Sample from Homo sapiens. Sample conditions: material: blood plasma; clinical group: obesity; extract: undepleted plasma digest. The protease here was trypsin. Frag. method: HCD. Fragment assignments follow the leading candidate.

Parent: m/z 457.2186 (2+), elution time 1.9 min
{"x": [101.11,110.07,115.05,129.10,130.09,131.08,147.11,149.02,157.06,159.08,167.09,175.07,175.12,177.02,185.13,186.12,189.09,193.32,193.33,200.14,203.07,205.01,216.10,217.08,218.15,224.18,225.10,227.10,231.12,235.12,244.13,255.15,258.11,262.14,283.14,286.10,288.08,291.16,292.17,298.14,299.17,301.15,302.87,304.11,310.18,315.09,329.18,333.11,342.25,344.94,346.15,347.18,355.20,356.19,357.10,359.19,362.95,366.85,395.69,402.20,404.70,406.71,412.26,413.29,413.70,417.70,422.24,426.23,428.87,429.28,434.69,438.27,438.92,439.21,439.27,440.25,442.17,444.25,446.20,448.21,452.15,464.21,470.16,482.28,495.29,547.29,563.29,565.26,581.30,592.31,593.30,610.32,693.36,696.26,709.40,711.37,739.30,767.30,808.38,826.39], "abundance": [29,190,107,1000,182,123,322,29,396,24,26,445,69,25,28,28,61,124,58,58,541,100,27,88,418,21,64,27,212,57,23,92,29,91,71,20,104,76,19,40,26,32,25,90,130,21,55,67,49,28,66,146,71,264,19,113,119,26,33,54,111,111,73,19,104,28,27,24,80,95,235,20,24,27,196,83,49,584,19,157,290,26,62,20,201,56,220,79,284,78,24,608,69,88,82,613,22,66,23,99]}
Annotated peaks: y1 = 147.11 | y2 = 310.18 | y3 = 438.27 | y4 = 495.29 | y5 = 610.32 | y6 = 711.37 | y6 2+ = 356.19 | y7 = 826.39 | y7 2+ = 413.70 | b2 = 203.07 | b3 = 304.11 | y1-H2O = 129.10 | y1-NH3 = 130.09 | y2-H2O = 292.17 | y5-NH3 = 593.30 | y6-H2O = 693.36 | y6-H2O 2+ = 347.18 | y7-H2O = 808.38 | y7-H2O 2+ = 404.70 | b3-H2O = 286.10 | a2 = 175.07 | prec-H2O 2+ = 448.21 | int. N(+0.98)GK = 301.15 | int. TN(+0.98)GK = 402.20 | int. N(+0.98)GKY = 464.21 | imm(K) = 101.11
Proposed peptide: SDTN(+0.98)GKYK
Certainty: confident
Modified residues: deamidation on N4
Molecular formula: C38H60N10O16
Calculated monoisotopic mass: 912.4189 Da
Precursor error: +4.1 ppm
Intensity explained: 45%
Observed mass: 912.423 Da
Order not shown by the fragments: none